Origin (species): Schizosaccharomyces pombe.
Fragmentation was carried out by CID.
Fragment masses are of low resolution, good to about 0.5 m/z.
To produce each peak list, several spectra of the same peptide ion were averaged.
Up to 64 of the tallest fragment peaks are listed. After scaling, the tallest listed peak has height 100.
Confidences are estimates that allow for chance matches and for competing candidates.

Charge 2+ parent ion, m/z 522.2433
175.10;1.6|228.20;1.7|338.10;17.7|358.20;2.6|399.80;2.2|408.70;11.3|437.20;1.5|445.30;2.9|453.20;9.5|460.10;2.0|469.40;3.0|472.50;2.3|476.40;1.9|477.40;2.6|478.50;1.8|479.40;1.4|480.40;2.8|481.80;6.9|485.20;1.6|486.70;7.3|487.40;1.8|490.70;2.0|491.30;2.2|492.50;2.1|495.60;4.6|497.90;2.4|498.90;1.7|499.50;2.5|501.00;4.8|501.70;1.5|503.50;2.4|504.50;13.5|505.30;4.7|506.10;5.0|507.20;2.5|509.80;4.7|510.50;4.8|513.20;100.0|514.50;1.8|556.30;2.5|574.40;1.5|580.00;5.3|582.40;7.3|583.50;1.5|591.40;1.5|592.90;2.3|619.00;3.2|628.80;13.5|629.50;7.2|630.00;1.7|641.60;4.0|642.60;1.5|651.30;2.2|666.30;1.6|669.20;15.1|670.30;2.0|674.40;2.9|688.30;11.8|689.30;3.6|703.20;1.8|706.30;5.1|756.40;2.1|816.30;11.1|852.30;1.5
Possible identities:
* QVFSEDYR - secure
Elemental formula: C46H66N12O16; Matched intensity: 52%; Bonds covered: 5 of 7; Protein's organism: Schizosaccharomyces pombe
Assignments: 175.10 is y1, 338.10 is y2, 358.20 is b3-NH3, 408.70 is y6++, 453.20 is y3, 513.20 is prec-H2O++, 651.30 is y5-H2O, 669.20 is y5, 670.30 is y5 isotope, 688.30 is b6-H2O, 706.30 is b6, 816.30 is y6